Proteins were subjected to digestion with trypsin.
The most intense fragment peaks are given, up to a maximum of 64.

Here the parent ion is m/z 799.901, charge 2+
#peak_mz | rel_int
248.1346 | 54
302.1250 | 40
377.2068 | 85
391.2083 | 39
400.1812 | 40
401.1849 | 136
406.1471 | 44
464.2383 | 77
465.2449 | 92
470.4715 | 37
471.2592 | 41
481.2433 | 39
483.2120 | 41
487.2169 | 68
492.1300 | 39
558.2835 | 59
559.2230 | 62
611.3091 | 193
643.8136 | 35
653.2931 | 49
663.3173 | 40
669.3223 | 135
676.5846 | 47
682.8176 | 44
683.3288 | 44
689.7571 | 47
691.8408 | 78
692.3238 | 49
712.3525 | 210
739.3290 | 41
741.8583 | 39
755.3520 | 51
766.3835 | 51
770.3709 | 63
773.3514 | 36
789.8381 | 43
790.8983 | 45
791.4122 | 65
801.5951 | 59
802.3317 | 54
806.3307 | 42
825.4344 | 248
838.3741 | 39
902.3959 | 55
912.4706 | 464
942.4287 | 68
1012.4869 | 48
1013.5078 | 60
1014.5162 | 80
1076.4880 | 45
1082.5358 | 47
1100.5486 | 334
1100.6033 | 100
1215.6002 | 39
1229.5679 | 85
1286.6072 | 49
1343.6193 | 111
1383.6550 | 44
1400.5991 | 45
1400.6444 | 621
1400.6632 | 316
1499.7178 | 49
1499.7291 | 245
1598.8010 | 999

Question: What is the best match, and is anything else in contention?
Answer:
- VVGGGESTSITFSTEK (99%)

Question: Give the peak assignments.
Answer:
* 377.2068 = y(3)
* 464.2383 = y(4)
* 481.2433 = b(6)-H2O
* 611.3091 = y(5)
* 643.8136 = y(12)++
* 663.3173 = y(13)-H2O++
* 669.3223 = b(8)-H2O
* 692.3238 = y(14)-NH3++
* 712.3525 = y(6)
* 741.8583 = y(15)-NH3++
* 790.8983 = p-H2O++
* 825.4344 = y(7)
* 912.4706 = y(8)
* 1013.5078 = y(9)
* 1082.5358 = y(10)-H2O
* 1100.5486 = y(10)
* 1229.5679 = y(11)
* 1286.6072 = y(12)
* 1343.6193 = y(13)
* 1383.6550 = y(14)-NH3
* 1400.6632 = y(14)
* 1499.7178 = y(15)
* 1598.8010 = p

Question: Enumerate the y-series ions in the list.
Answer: y3, y4, y5, y6, y7, y8, y9, y10, y11, y12, y13, y14 and y15.

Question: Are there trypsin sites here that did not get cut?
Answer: None present.

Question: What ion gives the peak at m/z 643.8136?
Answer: The m/z 643.8136 peak is y(12)++, meaning the last 12 residues (GESTSITFSTEK), charge 2+.